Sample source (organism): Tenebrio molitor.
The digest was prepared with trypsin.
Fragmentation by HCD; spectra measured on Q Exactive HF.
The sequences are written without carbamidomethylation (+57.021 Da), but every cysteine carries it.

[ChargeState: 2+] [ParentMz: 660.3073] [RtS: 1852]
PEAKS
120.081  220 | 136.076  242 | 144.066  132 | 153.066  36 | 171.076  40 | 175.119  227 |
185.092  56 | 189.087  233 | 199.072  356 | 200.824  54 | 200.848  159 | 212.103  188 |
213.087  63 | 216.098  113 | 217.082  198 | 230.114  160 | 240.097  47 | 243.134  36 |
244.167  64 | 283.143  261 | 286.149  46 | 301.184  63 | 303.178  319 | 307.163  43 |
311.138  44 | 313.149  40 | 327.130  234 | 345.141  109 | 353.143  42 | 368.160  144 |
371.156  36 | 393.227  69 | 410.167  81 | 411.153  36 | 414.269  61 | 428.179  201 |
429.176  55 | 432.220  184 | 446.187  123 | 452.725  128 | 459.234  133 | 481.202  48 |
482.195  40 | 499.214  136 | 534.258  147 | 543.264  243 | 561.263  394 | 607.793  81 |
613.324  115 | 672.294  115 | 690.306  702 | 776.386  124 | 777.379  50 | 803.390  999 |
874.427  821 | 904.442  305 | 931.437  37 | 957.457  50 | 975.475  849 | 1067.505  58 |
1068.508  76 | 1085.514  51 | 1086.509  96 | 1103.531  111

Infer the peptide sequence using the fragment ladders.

Since the precursor at m/z 660.3073 has charge 2+, its neutral mass is 1318.600 Da.

The y series is read from the C-terminus and starts from water plus a proton (19.018):
y1 175.119: +156.101 = R
y2 303.178: +128.059 = Q
y3 432.220: +129.042 = E
y4 561.263: +129.043 = E
y5 690.306: +129.043 = E
y6 803.390: +113.084 = L/I
y7 874.427: +71.037 = A
y8 975.475: +101.048 = T
y9 1103.531: +128.056 = Q
Difference between MH+ and the last y ion: 216.08 = a gap consistent with D + T, or E + S

In the b series, reading runs from the N-terminus and begins at a proton (1.007):
b2 217.082: +216.075 = a gap consistent with D + T, or E + S
b3 345.141: +128.059 = Q
b4 446.187: +101.046 = T

What the steps support is {216.075}QTALEEEQR; they leave the rest open. Each L may be isoleucine.

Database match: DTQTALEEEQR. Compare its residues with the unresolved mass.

The gap of 216.075 is DT, calculated 216.075.
Calculated mass 1318.600 Da; observed 1318.600 Da.

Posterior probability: 99%
Identified fragments:
m/z 175.119: y1
m/z 189.087: a2
m/z 199.072: b2-18
m/z 212.103: internal-TQ-18
m/z 217.082: b2
m/z 230.114: internal-TQ
m/z 243.134: internal-LE
m/z 286.149: y2-17
m/z 303.178: y2
m/z 327.130: b3-18
m/z 345.141: b3
m/z 428.179: b4-18
m/z 432.220: y3
m/z 446.187: b4
m/z 499.214: b5-18
m/z 543.264: y9-18^2
m/z 561.263: y4
m/z 672.294: y5-18
m/z 690.306: y5
m/z 803.390: y6
m/z 874.427: y7
m/z 957.457: y8-18
m/z 975.475: y8
m/z 1085.514: y9-18
m/z 1086.509: y9-17
m/z 1103.531: y9